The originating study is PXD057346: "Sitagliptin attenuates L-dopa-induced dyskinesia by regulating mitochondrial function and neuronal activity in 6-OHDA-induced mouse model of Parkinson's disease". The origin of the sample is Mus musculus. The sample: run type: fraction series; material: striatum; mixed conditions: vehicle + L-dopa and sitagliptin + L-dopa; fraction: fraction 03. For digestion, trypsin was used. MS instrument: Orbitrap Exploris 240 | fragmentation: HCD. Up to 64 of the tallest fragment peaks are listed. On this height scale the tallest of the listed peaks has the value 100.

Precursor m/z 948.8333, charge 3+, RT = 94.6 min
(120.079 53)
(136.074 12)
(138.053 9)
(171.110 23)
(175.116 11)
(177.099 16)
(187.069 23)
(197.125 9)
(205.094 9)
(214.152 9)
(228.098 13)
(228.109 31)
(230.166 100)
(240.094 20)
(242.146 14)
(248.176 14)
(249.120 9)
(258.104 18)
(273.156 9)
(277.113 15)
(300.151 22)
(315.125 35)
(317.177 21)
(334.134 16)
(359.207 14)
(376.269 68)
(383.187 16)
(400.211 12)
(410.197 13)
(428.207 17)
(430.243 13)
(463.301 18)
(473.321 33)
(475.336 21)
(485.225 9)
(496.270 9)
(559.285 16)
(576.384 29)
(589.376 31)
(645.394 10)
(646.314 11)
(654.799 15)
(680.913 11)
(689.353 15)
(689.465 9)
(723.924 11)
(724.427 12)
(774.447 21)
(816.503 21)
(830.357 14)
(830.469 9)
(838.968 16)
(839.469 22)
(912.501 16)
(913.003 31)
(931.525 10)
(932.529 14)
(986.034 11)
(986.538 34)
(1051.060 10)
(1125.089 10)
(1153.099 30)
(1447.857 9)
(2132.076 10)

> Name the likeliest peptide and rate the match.
LGEQLGFEFFETSAK[TMT6plex]DNINVK[TMT6plex]
Probability: 99%

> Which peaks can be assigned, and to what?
[(230.166, "cleaved tag"), (376.269, "y_1"), (120.079, "imm. F"), (315.125, "GEQ internal"), (589.376, "y_3"), (913.003, "y_12^2 iso1"), (171.110, "b_2"), (300.151, "b_3"), (839.469, "y_11^2 iso1"), (816.503, "y_5"), (774.447, "y_10^2"), (475.336, "y_2"), (428.207, "b_4"), (912.501, "y_12^2"), (334.134, "GFE internal"), (838.968, "y_11^2"), (410.197, "b_4-H2O"), (724.427, "y_9^2 iso1"), (400.211, "a_4"), (723.924, "y_9^2"), (986.034, "y_13^2"), (931.525, "y_6")]

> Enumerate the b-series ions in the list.
b2, b3 and b4.

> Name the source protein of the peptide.
Ras-related protein Rab-3C (Rab3c, P62823), residues 161 to 181.

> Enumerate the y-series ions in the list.
y1, y2, y3, y5, y6, y9, y10, y11, y12 and y13.